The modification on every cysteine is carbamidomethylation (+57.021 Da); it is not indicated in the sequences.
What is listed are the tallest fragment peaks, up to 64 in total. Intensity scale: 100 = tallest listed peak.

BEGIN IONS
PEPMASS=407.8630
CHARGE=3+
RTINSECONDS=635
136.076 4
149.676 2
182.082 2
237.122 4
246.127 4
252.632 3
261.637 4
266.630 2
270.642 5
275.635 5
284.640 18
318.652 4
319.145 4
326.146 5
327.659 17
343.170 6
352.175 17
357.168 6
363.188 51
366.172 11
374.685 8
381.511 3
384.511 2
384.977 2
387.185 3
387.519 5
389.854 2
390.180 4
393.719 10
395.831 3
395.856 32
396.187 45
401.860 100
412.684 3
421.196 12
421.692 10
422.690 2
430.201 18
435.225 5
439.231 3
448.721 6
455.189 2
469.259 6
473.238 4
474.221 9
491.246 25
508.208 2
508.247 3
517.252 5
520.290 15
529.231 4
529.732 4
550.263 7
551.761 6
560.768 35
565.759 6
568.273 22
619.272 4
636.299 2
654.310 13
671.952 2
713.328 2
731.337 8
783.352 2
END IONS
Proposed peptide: TSHIEYQTDK
Match confidence: confident
Modifications: none; Precursor mass error: -0.1 ppm; Explained intensity: 68%; Backbone bonds with an ion: 7 of 9; Protein: Elongation factor Tu (tuf, P64028); Residues: 65-74; Protein's organism: Staphylococcus aureus; Cleavage: one end was not made by the enzyme
Peak identities: 401.860: parent-H2O 3+, 363.188: y_3, 560.768: y_9 2+, 491.246: y_4, 568.273: b_5, 284.640: b_5 2+, 430.201: b_7 2+, 327.659: y_5 2+, 654.310: y_5, 421.196: b_7-H2O 2+, 366.172: b_6 2+, 421.692: b_7-NH3 2+, 474.221: y_4-NH3, 731.337: b_6, 550.263: b_5-H2O, 551.761: y_9-H2O 2+, 357.168: b_6-H2O 2+, 448.721: y_7 2+, 517.252: y_8 2+, 275.635: b_5-H2O 2+, 326.146: b_3, 473.238: y_4-H2O, 246.127: y_4 2+, 318.652: y_5-H2O 2+, 529.732: b_9-H2O 2+ isotope, 237.122: y_4-H2O 2+, 529.231: b_9-H2O 2+, 136.076: imm. Y, 319.145: y_5-NH3 2+, 439.231: b_4, 508.247: y_8-H2O 2+, 783.352: y_6, 508.208: int YQTD, 713.328: b_6-H2O, 636.299: y_5-H2O

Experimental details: Biological source: Staphylococcus aureus. The sample: strain: USA300 JE2; material: cells; medium: tryptic soy agar with 100 mM MgCl2; time: 24 h growth; extract: streptavidin enrichment of probe-labelled proteins. The peptides result from digestion with trypsin. MS2 spectra: CID, acquired on LTQ Orbitrap.